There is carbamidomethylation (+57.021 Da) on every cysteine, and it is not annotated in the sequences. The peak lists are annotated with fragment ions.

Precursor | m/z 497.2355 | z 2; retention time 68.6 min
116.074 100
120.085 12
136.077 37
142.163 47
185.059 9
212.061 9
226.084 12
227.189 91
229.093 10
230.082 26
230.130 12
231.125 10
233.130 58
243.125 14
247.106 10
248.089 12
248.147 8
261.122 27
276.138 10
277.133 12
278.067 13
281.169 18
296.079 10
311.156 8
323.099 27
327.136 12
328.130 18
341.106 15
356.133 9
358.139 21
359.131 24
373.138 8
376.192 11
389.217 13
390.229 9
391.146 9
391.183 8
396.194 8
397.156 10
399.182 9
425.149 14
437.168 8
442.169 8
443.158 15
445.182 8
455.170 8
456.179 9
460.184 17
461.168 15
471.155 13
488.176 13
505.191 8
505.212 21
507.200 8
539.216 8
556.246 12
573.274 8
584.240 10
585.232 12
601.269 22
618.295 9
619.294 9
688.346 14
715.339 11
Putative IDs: no peptide assigned

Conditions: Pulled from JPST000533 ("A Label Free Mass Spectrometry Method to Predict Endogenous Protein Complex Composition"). The material is from Arabidopsis thaliana. Cleaved with trypsin.